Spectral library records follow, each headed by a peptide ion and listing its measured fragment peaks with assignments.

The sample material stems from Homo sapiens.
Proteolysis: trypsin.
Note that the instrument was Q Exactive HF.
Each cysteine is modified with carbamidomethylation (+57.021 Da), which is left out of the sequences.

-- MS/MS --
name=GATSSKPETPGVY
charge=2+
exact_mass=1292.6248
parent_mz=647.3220
MZ           rel. int.    annotation
======================================
110.063      7
110.072      54
112.088      7
115.088      8
116.071      7
120.081      22
127.088      10
129.067      15           b2
129.103      100
130.087      18
133.043      14
136.076      50           immonium Y
143.119      11
145.098      7
147.113      23
155.082      50
157.135      12
158.094      9
165.055      20
169.099      9
171.078      11
171.115      12
173.093      14
175.120      56
182.082      39           y1
185.094      7
185.131      8
186.126      6
187.109      7
189.089      8
198.126      7
199.109      8
212.105      6            b3-18
216.137      10
226.158      20
227.105      6
230.116      10           b3
232.144      11
234.147      19
235.084      33
252.110      64
254.151      31
272.175      10
276.104      7
281.152      10           y2
299.139      8            b4-18
305.185      7
328.155      12
357.180      8
365.195      19
386.173      7            b5-18
411.226      6
434.219      6
435.227      24           y4
498.749      6            b11-17(2+)
590.841      7
629.335      10           b7
630.318      10
630.842      7
631.309      7
633.809      11
637.826      6
638.296      18
638.817      11           parent-17(2+)
660.348      7
661.359      7
669.832      9
670.325      6
686.354      6
697.379      6
701.819      6
708.314      6
729.395      37
731.365      14
738.352      6
738.863      8
744.363      6            y7-18
749.398      9
758.378      7            b8
781.863      14
782.376      11
784.400      6
803.391      6
808.346      6
817.444      17
841.409      19           b9-18
846.385      15
859.423      27           b9
872.399      9
877.464      12
881.921      8
885.444      8
886.458      6
914.452      6
930.534      34
995.506      11           b11-18
1013.495     43           b11
1022.450     9
1043.616     29
1112.562     6            b12
Estimated confidence: confident, 99%

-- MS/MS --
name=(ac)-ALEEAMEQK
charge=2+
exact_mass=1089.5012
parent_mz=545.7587
MZ           rel. int.    annotation
======================================
110.072      77
112.087      12
115.087      12
116.071      9
120.082      48
127.088      14
128.108      20
129.067      10
129.103      100          y1-18
130.087      31           y1-17
136.077      54
141.103      7
143.119      11
147.114      52           y1
153.140      6
155.082      13
157.135      7
158.093      17
159.077      6
167.081      11
169.134      10
171.114      9
173.094      6
173.129      13
175.089      6
175.120      93
181.099      8
181.135      14
183.115      7
183.151      6
184.109      6
185.093      9
185.130      7
185.167      6
187.145      19
195.078      8
197.129      15
199.145      77           a2
199.183      7
200.146      6
201.089      7
201.124      16
209.131      7            b2-18
212.104      19
213.090      9
215.140      27
225.126      6
226.121      8
227.141      17           b2
229.122      7
240.137      9
243.136      13
244.168      13
246.184      15
257.163      9            y2-18
258.111      7
258.147      18           y2-17
259.095      7
269.127      7
275.173      15           y2
287.138      7
288.206      14
304.164      17
330.132      6            int. EEA
332.134      9
369.180      6
386.206      14           y3-18
397.203      6
404.217      7            y3
441.321      6
481.304      6
497.320      7
511.254      6
518.294      7
528.282      17
529.267      7
535.259      13           y4
536.773      6
537.278      7
606.298      18           y5
639.318      6
647.322      8
696.339      12
705.362      7
706.357      7
717.342      7
735.340      20           y6
740.417      10
762.362      6
793.389      27
830.465      6
846.380      12           y7-18
855.439      7
864.381      34           y7
875.435      8
880.421      16
936.446      10
952.499      16
977.469      8            y8
994.469      11
Estimated confidence: fairly confident, 85%